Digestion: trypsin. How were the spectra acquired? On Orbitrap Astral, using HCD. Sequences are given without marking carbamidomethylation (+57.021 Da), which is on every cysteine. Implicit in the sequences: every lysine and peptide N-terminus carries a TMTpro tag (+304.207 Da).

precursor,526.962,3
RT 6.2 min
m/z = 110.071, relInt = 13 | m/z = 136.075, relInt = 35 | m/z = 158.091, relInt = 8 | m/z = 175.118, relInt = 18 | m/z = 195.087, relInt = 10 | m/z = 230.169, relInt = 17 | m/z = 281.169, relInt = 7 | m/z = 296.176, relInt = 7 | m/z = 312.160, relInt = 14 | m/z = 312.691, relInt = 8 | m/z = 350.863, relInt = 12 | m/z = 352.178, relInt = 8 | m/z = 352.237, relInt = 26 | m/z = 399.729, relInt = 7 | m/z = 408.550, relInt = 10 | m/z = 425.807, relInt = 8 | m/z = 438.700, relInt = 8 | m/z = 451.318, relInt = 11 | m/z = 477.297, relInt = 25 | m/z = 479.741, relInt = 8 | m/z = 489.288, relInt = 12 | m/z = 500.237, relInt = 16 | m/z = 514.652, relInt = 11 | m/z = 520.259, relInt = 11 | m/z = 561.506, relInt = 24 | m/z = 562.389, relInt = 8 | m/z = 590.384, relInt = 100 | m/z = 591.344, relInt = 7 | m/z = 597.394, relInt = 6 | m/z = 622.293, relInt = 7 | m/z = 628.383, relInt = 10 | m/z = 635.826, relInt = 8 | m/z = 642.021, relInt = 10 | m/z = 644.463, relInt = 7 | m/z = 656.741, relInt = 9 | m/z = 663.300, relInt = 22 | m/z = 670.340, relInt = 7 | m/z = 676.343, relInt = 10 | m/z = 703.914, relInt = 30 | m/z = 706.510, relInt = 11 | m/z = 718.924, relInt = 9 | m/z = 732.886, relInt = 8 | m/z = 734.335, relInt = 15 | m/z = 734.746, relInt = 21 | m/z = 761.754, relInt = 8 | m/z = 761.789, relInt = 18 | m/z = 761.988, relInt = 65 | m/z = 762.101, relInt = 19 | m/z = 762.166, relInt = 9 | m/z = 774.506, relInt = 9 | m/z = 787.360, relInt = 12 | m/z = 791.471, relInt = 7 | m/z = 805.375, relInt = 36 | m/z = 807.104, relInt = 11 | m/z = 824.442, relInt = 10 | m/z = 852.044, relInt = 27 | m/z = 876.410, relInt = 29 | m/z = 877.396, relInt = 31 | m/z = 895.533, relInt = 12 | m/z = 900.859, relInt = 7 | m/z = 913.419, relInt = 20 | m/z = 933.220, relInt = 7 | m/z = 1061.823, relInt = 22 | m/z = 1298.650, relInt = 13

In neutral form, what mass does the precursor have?
M = (m/z − 1.00728) × 3 = 1577.864 Da.

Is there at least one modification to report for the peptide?
The answer is no.

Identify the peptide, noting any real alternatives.
TALIAAAYMGHR
How sure: 99%
Other possibilities: none close

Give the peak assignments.
immonium H 110.071
immonium Y 136.075
y1-NH3 158.091
y1 175.118
b2 477.297
y4 500.237
a3 562.389
b3 590.384
y5 663.300
y6 734.335
b5 774.506
y7 805.375
y8 876.410